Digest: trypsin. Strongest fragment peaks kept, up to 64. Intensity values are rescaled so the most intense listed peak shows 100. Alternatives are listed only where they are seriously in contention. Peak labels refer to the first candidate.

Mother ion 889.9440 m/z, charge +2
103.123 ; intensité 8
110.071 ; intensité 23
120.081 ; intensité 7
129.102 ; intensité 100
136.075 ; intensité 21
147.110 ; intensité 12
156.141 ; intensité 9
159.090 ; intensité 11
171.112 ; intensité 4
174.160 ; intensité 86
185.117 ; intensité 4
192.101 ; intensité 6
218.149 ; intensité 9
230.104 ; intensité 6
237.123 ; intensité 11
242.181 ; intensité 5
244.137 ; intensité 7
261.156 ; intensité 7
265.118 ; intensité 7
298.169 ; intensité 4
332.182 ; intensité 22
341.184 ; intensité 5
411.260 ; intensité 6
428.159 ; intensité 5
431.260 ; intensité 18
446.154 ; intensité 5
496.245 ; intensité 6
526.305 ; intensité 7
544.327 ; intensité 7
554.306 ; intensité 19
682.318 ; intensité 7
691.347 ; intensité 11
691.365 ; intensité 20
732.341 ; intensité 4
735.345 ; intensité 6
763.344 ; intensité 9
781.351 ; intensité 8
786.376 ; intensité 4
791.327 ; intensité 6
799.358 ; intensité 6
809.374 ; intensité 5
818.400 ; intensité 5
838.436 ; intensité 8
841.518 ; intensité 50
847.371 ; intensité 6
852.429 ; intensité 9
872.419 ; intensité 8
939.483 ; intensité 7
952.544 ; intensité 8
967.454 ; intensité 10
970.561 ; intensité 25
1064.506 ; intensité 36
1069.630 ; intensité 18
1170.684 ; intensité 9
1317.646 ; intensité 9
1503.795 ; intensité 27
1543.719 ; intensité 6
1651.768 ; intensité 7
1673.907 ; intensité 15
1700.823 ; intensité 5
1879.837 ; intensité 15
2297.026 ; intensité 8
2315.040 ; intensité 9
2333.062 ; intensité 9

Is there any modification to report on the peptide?
No modification to report.

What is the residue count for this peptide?
16 amino acid residues.

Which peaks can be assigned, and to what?
129.102 -> y1-H2O; 136.075 -> immonium Y; 147.110 -> y1; 237.123 -> a2; 261.156 -> y2; 265.118 -> b2; 411.260 -> internal-PSLI; 431.260 -> y4; 446.154 -> internal-TDDN; 526.305 -> y10-H2O++; 691.365 -> y13-H2O++; 791.327 -> b7-H2O; 841.518 -> y8; 952.544 -> y9-H2O; 970.561 -> y9; 1069.630 -> y10; 1170.684 -> y11

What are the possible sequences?
1) YTDDNTVEPSLIVANK (confidence 99%)

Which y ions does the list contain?
y1, y2, y4, y8, y9, y10 and y11.

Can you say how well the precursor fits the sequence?
The error is 0.0 ppm relative to the theoretical m/z of 889.9440.